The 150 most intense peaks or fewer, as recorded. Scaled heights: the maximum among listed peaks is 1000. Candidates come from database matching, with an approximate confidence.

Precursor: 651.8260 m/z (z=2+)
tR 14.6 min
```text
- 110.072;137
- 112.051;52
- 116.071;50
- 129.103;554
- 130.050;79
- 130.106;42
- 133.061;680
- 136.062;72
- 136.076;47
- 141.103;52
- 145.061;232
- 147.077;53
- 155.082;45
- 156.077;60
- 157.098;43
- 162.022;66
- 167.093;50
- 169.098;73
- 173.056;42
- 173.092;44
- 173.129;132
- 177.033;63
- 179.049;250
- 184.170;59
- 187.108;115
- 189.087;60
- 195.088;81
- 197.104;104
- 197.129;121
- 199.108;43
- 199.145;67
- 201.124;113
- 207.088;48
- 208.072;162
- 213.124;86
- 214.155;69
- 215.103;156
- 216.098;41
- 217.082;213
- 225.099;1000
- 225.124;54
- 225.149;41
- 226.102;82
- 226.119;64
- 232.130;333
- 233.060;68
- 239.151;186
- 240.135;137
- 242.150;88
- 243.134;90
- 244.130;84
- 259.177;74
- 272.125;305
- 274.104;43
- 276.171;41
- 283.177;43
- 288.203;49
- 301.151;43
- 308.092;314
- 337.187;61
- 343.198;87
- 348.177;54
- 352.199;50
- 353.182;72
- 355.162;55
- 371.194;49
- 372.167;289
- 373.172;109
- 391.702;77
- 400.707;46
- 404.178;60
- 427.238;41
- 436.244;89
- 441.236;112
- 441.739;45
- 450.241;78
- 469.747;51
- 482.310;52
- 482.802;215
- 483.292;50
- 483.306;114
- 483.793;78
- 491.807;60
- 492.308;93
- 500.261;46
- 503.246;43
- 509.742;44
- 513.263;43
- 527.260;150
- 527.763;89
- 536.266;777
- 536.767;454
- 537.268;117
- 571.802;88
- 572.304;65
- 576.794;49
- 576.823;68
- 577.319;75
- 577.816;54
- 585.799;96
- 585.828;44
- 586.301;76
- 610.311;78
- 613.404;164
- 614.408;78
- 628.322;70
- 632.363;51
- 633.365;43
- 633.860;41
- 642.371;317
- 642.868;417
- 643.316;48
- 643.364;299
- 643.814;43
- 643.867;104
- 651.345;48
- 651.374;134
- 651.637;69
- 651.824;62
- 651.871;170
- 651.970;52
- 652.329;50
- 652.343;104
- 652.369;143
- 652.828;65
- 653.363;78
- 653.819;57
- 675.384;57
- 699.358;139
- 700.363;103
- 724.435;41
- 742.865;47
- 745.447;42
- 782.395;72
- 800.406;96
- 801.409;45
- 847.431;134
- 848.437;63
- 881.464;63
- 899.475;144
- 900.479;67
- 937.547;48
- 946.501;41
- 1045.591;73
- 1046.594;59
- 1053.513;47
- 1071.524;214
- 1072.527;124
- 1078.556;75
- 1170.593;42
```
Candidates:
1. SHFKQATVGDVN - near certain
Modified residues: none
Precursor error: +0.8 ppm
Matched intensity: 52%
Cleavages seen: 9 of 11
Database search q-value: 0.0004
Source protein: Acyl-CoA-binding protein (Dbi, P31786)
Protein's organism: Mus musculus
Precursor neutral mass: 1301.637 Da
Identified fragments: {"110.072": "imm(H)", "129.103": "internal-VG-CO", "130.106": "internal-VG-CO M+1", "133.061": "y1", "145.061": "internal-GD-CO", "155.082": "internal-AT-H2O", "157.098": "internal-VG", "173.056": "internal-GD", "173.092": "internal-AT", "173.129": "internal-TV-CO", "197.104": "a2", "201.124": "internal-TV", "207.088": "b2-H2O", "215.103": "y2-NH3", "225.099": "b2", "226.102": "b2 M+1", "232.130": "y2", "272.125": "internal-VGD", "276.171": "internal-FK", "301.151": "internal-QAT", "371.194": "internal-VGDV", "372.167": "b3", "373.172": "internal-TVGD", "391.702": "b7-H2O++", "400.707": "b7++", "404.178": "y4", "441.236": "b8-H2O++", "441.739": "b8-H2O++ M+1", "450.241": "b8++", "469.747": "b9-H2O++", "500.261": "b4", "503.246": "y5", "527.260": "b10-H2O++", "527.763": "b10-H2O++ M+1", "536.266": "b10++", "536.767": "b10++ M+1", "537.268": "b10++ M+2", "576.794": "b11-H2O++", "585.799": "b11++", "586.301": "b11++ M+1", "610.311": "b5-H2O", "628.322": "b5", "643.316": "p-NH3++", "643.814": "p-NH3++ M+1", "651.824": "p++", "652.329": "p++ M+1", "652.828": "p++ M+2", "699.358": "b6", "700.363": "b6 M+1", "782.395": "b7-H2O", "800.406": "b7", "801.409": "b7 M+1", "881.464": "b8-H2O", "899.475": "b8", "900.479": "b8 M+1", "1053.513": "b10-H2O", "1071.524": "b10", "1072.527": "b10 M+1", "1078.556": "y10", "1170.593": "b11"}
Probable second peptide in the scan: QKGKDIKGVSEI/2 at m/z 651.38, with y3 348.177, y6 632.363, y7 745.447, y10 1045.591

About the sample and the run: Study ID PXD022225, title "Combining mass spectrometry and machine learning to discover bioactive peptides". The biological source of the sample is Mus musculus. Peptides analyzed as is, no protease digest. Fragmentation was done with HCD.